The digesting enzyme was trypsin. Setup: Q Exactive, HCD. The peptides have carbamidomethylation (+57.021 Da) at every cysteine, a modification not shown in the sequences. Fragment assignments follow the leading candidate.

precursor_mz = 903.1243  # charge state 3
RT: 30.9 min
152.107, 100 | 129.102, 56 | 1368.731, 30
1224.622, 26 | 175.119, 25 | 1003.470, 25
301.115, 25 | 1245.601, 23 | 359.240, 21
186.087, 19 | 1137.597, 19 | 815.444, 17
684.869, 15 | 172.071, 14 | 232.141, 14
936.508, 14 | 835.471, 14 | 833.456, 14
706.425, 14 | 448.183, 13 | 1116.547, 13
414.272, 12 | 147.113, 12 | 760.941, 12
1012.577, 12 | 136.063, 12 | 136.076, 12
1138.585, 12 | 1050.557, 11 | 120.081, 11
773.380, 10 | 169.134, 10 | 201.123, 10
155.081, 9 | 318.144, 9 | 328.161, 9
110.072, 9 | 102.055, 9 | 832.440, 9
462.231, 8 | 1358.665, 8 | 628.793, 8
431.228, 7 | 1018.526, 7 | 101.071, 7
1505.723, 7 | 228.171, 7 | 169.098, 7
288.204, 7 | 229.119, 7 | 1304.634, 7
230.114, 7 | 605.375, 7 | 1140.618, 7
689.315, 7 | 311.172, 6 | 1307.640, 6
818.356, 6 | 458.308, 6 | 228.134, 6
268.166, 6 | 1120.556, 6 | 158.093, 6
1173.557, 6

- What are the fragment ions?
  102.055 (E immonium), 120.081 (F immonium), 136.076 (Y immonium), 158.093 (y1-17), 175.119 (y1), 228.171 (b2), 288.204 (y2), 318.144 (int PGY), 359.240 (y3), 431.228 (int PGYL), 458.308 (y4), 605.375 (y5), 689.315 (int PGYLEE), 706.425 (y6), 835.471 (y7), 936.508 (y8), 1050.557 (y9), 1120.556 (y10-17), 1137.597 (y10), 1224.622 (y11)

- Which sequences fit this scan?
  KVPGYLEEEGANK[+68.0262]SSNTETFVAIR 98%